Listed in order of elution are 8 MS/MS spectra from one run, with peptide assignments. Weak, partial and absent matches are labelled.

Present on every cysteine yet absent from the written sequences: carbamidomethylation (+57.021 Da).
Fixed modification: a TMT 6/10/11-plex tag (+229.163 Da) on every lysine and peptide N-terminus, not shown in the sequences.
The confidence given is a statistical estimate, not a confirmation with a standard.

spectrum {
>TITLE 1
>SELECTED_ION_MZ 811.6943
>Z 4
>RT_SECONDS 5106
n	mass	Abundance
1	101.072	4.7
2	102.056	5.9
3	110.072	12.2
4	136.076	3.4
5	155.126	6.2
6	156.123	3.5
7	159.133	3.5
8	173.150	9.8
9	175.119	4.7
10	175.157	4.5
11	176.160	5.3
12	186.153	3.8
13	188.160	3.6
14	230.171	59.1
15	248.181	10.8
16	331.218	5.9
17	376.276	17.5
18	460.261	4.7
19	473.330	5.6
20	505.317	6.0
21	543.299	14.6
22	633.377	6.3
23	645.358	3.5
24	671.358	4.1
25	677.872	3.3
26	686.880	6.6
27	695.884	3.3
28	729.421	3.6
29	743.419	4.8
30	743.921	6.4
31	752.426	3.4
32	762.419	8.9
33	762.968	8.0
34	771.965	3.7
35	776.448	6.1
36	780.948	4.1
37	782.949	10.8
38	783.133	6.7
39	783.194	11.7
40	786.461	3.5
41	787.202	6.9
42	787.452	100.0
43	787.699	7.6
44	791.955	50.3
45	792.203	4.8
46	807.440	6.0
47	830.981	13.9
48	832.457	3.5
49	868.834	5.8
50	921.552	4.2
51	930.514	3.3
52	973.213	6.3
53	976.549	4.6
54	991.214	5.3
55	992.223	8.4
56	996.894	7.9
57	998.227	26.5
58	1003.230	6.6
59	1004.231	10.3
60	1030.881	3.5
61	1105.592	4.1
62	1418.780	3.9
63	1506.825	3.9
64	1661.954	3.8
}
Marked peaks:
* 376.28 = y1+ +K
* 505.32 = y2+ +E
* 633.38 = y3+ +Q
* 762.42 = y4+ +E
* 976.55 = y6+ +TI
* 1105.59 = y7+ +E
* 830.98 = y10++ +PTK
* 331.22 = b1+ +T
* 460.26 = b2+ +E
* 543.30 = b3-H3PO4+
* 671.36 = b4-H3PO4+
* 686.88 = b8-H3PO4++
* 743.42 = b9-H3PO4++
* 787.20 = prec-H3PO4++++
* 807.44 = prec-NH3++++
* 786.46 = internal-PTKET
* 101.07 = immonium Q
* 102.06 = immonium E
* 230.17 = intact tag
* 743.92 = b9-H3PO4++ isotope
Assignment: TET[Phospho]QEKNTLPTKETIEQEK
Confidence in the match: toss-up, 60%
Other possibilities: TETQEKNT[Phospho]LPTKETIEQEK, long shot, 35%
Same sequence; the site is what is uncertain.
Precursor neutral mass: 3242.748 Da

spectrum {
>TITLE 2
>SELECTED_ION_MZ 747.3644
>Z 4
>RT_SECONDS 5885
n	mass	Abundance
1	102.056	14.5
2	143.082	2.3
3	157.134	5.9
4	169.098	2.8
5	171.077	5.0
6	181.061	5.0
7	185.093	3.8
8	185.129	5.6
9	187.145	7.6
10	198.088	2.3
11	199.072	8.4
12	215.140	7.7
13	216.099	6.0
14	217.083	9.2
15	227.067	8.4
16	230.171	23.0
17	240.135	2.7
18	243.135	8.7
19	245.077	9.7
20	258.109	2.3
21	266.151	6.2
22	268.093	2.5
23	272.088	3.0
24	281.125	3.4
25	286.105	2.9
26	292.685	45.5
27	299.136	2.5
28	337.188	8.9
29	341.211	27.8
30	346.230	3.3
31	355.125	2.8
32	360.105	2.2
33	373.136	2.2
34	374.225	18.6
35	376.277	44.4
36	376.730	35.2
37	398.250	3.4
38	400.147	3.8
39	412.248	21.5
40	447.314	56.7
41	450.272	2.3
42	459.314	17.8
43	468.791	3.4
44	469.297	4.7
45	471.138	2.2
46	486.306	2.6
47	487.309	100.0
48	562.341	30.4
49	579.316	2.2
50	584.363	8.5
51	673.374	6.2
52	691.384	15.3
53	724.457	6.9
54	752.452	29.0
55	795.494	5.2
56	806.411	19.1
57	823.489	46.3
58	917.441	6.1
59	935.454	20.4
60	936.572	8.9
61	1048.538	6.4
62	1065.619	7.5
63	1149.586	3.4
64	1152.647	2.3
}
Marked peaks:
* 376.28 = y1+ +K
* 447.31 = y2+ +A
* 562.34 = y3+ +D
* 691.38 = y4+ +E
* 806.41 = y5+ +D
* 935.45 = y6+ +E
* 1048.54 = y7+ +I
* 1149.59 = y8+ +T
* 374.23 = b2+ +GS
* 487.31 = b3+ +L
* 584.36 = b4+ +P
* 752.45 = b6+ +PA
* 823.49 = b7+ +A
* 936.57 = b8+ +L
* 1065.62 = b9+ +E
* 1152.65 = b10+ +S
* 673.37 = y4-H2O+
* 337.19 = y4-H2O++
* 917.44 = y6-H2O+
* 469.30 = b3-H2O+
* 346.23 = a2+
* 459.31 = a3+
* 724.46 = a6+
* 795.49 = a7+
* 143.08 = internal-AA
* 157.13 = internal-AL-CO
* 169.10 = internal-PA
* 185.13 = internal-AL
* 187.15 = internal-TI-CO
* 198.09 = internal-TN-H2O
* 199.07 = internal-ES-H2O
* 215.14 = internal-TI
* 216.10 = internal-TN
* 217.08 = internal-ES
* 227.07 = internal-ED-H2O
* 240.14 = internal-PAA
* 243.14 = internal-LE
* 245.08 = internal-ED
* 266.15 = internal-PPA
* 360.11 = internal-DED
* 450.27 = internal-PPAAL
* 579.32 = internal-PPAALE
* 102.06 = immonium E
* 230.17 = intact tag
Assignment: GSLPPAALESS[Phospho]DSTNTTIEDEDAK
Confidence in the match: long shot, 35%
Other possibilities: GSLPPAALESSDS[Phospho]TNTTIEDEDAK, long shot, 30%; GSLPPAALESSDST[Phospho]NTTIEDEDAK, long shot, 20%; GSLPPAALESSDSTNT[Phospho]TIEDEDAK, long shot, 10%
Same sequence; the site is what is uncertain.
Precursor neutral mass: 2985.428 Da

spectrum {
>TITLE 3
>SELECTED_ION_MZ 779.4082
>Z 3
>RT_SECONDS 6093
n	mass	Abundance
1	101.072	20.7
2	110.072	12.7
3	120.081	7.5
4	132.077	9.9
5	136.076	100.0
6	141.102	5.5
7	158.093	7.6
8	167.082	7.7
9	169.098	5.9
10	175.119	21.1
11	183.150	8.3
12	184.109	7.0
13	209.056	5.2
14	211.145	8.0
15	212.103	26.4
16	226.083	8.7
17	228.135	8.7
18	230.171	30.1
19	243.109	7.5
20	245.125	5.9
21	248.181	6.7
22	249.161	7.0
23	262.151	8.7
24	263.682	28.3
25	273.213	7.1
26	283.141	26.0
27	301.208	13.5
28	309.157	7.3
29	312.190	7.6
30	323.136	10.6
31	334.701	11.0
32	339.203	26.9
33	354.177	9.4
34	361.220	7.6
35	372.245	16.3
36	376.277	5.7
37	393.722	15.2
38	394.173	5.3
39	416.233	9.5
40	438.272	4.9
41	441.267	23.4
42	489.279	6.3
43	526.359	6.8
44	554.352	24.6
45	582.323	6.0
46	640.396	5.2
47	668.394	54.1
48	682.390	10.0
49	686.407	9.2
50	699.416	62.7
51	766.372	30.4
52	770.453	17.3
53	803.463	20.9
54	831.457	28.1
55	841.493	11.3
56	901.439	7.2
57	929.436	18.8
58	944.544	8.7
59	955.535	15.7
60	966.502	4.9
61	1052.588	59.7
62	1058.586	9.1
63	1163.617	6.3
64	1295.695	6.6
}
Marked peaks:
* 175.12 = y1+ +R
* 262.15 = y2+ +S
* 361.22 = y3+ +V
* 489.28 = y4+ +Q
* 699.42 = y6+ +PL
* 770.45 = y7+ +A
* 841.49 = y8+ +A
* 955.54 = y9+ +N
* 1052.59 = y10+ +P
* 301.21 = b1+ +A
* 372.25 = b2+ +A
* 766.37 = b5+ +S[Phospho]LN
* 929.44 = b6+ +Y
* 158.09 = y1-NH3+
* 245.13 = y2-NH3+
* 682.39 = y6-NH3+
* 1163.62 = y11-NH3+
* 441.27 = b3-H3PO4+
* 554.35 = b4-H3PO4+
* 668.39 = b5-H3PO4+
* 831.46 = b6-H3PO4+
* 944.54 = b7-H3PO4+
* 1058.59 = b8-H3PO4+
* 273.21 = a1+
* 901.44 = a6+
* 141.10 = internal-AP-CO
* 169.10 = internal-AP
* 183.15 = internal-PL-CO
* 184.11 = internal-PN-CO
* 211.15 = internal-PL
* 212.10 = internal-PN
* 228.14 = internal-LN
* 243.11 = internal-NQ
* 283.14 = internal-PNA
* 339.20 = internal-PLQ
* 354.18 = internal-PNAA
* 438.27 = internal-PLQV
* 101.07 = immonium Q
* 136.08 = immonium Y
* 230.17 = intact tag
Assignment: AAS[Phospho]LNYLNQPNAAPLQVSR
Confidence in the match: near certain, 99%
Precursor neutral mass: 2335.203 Da

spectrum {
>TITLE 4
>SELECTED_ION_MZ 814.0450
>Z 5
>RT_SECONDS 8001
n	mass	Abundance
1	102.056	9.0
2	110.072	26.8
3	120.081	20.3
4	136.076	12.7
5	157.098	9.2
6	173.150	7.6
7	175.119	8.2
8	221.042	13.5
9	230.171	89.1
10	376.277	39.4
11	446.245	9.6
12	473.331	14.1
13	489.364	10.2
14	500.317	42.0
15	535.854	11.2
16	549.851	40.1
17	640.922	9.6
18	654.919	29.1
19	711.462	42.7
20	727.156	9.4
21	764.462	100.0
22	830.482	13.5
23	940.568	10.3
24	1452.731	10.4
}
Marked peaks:
* 376.28 = y1+ +K
* 489.36 = y2+ +L
* 830.48 = y5+ +PED
* 764.46 = y10++
* 446.25 = b2+ +ES
* 500.32 = b5++ +VPK
* 549.85 = b6++ +V
* 654.92 = b8++ +PL
* 711.46 = b9++ +L
* 157.10 = internal-GV
* 102.06 = immonium E
* 120.08 = immonium F
* 230.17 = intact tag
Assignment: ESVPKVPLLFSDEEDS[Phospho]EVPSGVKPEDLK
Confidence in the match: toss-up, 50%
Other possibilities: ESVPKVPLLFS[Phospho]DEEDSEVPSGVKPEDLK, toss-up, 40%
Same sequence; the site is what is uncertain.
Precursor neutral mass: 4065.189 Da

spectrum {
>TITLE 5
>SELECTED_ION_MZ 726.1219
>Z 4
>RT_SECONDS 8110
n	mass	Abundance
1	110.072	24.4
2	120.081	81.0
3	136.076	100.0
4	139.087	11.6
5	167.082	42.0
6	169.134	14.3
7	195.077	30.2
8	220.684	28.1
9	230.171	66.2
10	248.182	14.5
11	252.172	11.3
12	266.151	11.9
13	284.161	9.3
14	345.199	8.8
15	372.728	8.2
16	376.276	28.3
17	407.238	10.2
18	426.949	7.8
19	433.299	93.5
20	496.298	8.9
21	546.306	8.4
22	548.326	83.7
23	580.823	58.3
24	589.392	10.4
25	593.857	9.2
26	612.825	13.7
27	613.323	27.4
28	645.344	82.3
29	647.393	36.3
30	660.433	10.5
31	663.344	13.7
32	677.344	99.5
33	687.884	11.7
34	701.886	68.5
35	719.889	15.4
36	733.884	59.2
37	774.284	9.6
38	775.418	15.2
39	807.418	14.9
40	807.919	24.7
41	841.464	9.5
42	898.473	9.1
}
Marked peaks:
* 376.28 = y1+ +K
* 433.30 = y2+ +G
* 548.33 = y3+ +D
* 647.39 = y4+ +V
* 372.73 = y5++ +P
* 345.20 = b1+ +D
* 612.83 = b6++
* 677.34 = b7++ +E
* 733.88 = b8++ +I
* 807.42 = b9++ +F
* 266.15 = y3-NH3++
* 407.24 = y6-H3PO4++
* 546.31 = b5-H2O++
* 120.08 = immonium F
* 136.08 = immonium Y
* 230.17 = intact tag
* 807.92 = b9++ isotope
Assignment: DKPM[Oxidation]YDEIFYTLS[Phospho]PVDGK
Confidence in the match: very likely, 85%
Other possibilities: DKPM[Oxidation]YDEIFY[Phospho]TLSPVDGK, long shot, 5%; DKPM[Oxidation]YDEIFYT[Phospho]LSPVDGK, long shot, 5%
Same sequence; the site is what is uncertain.
Precursor neutral mass: 2900.458 Da

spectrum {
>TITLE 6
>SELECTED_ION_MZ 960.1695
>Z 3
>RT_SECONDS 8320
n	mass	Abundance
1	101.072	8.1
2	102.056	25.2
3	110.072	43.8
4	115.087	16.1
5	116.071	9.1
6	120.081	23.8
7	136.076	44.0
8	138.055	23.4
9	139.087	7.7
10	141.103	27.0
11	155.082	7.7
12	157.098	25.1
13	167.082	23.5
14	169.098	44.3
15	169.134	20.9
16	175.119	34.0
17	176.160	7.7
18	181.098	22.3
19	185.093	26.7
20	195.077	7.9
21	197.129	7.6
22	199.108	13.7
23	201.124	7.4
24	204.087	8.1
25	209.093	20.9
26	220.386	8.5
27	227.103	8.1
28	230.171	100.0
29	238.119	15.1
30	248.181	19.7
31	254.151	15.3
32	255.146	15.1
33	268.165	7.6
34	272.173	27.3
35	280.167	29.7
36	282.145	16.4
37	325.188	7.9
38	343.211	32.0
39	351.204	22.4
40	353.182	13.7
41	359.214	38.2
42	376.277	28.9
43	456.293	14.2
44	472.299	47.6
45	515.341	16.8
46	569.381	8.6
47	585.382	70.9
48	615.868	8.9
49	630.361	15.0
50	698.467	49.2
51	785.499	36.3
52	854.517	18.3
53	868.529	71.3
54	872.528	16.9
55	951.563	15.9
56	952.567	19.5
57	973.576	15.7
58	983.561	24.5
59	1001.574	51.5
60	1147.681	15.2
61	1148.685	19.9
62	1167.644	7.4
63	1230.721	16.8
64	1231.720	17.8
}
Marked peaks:
* 175.12 = y1+ +R
* 272.17 = y2+ +P
* 343.21 = y3+ +A
* 456.29 = y4+ +I
* 569.38 = y5+ +L
* 868.53 = y8+ +PTT
* 359.21 = b1+ +E
* 472.30 = b2+ +L
* 585.38 = b3+ +I
* 698.47 = b4+ +L
* 785.50 = b5+ +S
* 872.53 = b6+ +S
* 1001.57 = b7+ +E
* 255.15 = y2-NH3+
* 951.56 = y9-H3PO4+
* 1147.68 = y11-H3PO4+
* 854.52 = b6-H2O+
* 983.56 = b7-H2O+
* 1167.64 = b9-H2O+
* 973.58 = a7+
* 268.17 = internal-PAV
* 282.15 = internal-PSP
* 353.18 = internal-PSPA
* 102.06 = immonium E
* 230.17 = intact tag
* 1148.69 = y11-H3PO4+ isotope
Assignment: ELILSSEPSPAVT[Phospho]PVT[Phospho]PTTLIAPR
Confidence in the match: toss-up, 60%
Other possibilities: ELILSSEPS[Phospho]PAVTPVT[Phospho]PTTLIAPR, long shot, 35%
Same sequence; the site is what is uncertain.
Precursor neutral mass: 2877.487 Da

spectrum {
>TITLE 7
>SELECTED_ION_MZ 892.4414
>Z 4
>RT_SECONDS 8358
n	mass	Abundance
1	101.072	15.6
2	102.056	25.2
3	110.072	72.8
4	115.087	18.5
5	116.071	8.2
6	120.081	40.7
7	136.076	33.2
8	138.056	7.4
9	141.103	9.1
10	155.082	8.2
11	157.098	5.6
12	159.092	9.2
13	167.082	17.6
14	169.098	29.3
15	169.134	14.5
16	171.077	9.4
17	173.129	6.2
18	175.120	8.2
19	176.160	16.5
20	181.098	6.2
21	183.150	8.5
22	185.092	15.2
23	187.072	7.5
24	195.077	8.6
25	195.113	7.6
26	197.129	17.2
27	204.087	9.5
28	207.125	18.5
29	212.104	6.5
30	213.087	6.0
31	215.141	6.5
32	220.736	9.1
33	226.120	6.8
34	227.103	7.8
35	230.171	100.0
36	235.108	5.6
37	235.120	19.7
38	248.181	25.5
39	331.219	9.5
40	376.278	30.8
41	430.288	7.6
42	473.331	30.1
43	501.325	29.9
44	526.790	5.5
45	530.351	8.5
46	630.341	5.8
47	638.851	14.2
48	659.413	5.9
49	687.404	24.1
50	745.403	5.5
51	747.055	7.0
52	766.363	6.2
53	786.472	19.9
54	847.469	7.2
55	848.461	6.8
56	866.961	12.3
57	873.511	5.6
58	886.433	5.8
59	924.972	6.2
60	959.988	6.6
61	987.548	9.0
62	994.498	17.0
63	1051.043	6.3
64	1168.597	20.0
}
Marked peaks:
* 376.28 = y1+ +K
* 866.96 = y12++
* 959.99 = y14++ +AD
* 331.22 = b1+ +T
* 430.29 = b2+ +V
* 501.33 = b3+ +A
* 687.40 = b4+ +W
* 786.47 = b5+ +V
* 873.51 = b6+ +S
* 987.55 = b7+ +N
* 994.50 = y15-H3PO4++
* 1051.04 = y16-H3PO4++
* 473.33 = a3+
* 659.41 = a4+
* 102.06 = immonium E
* 110.07 = immonium H
* 136.08 = immonium Y
* 159.09 = immonium W
* 230.17 = intact tag
Assignment: TVAWVSNM[Oxidation]PHLS[Phospho]ADIESAHIEREEYK
Confidence in the match: very likely, 90%
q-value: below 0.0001
Precursor neutral mass: 3565.736 Da

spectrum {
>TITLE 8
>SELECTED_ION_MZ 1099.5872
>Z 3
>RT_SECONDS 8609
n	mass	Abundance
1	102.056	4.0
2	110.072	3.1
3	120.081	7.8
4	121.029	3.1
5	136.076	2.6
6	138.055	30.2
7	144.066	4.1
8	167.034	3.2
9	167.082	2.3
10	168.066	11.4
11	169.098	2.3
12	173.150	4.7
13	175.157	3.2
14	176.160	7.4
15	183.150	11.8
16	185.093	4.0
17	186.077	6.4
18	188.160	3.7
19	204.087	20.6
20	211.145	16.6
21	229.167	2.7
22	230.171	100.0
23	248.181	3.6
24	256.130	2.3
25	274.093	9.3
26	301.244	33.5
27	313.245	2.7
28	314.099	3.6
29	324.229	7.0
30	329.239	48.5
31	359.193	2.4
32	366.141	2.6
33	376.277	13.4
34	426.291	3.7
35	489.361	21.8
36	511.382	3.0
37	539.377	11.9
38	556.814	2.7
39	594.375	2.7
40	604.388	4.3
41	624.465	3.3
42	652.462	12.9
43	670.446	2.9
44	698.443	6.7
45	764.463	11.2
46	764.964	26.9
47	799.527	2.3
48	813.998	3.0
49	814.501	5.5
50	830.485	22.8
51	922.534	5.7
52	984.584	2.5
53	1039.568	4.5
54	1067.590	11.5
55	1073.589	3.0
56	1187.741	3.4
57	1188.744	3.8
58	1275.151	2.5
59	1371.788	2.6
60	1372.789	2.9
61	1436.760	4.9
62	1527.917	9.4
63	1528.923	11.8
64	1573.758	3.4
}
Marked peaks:
* 376.28 = y1+ +K
* 489.36 = y2+ +L
* 604.39 = y3+ +D
* 830.49 = y5+ +PE
* 1187.74 = y6+ +K
* 594.38 = y6++
* 1527.92 = y10+
* 764.46 = y10++
* 814.00 = y11++ +V
* 329.24 = b1+ +V
* 426.29 = b2+ +P
* 539.38 = b3+ +L
* 652.46 = b4+ +L
* 799.53 = b5+ +F
* 301.24 = a1+
* 511.38 = a3+
* 624.47 = a4+
* 324.23 = internal-PLL
* 698.44 = internal-PSGVK
* 102.06 = immonium E
* 120.08 = immonium F
* 230.17 = intact tag
* 814.50 = y11++ isotope
* 1188.74 = y6+ isotope
* 1528.92 = y10+ isotope
Assignment: VPLLFS[Phospho]DEEDSEVPSGVKPEDLK
Confidence in the match: very likely, 85%
Other possibilities: VPLLFSDEEDS[Phospho]EVPSGVKPEDLK, long shot, 15%
Same sequence; the site is what is uncertain.
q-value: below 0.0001
Precursor neutral mass: 3295.740 Da

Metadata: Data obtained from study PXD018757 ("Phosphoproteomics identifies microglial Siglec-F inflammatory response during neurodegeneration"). The sample was prepared from Mus musculus. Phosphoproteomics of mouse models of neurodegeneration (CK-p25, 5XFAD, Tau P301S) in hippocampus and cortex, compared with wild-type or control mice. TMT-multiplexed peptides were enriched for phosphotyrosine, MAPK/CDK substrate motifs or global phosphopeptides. Recorded for this sample: method: TMT labelled, phosphopeptide enrichment, LC-MS/MS. Peptides were generated by digestion with trypsin. These are HCD spectra.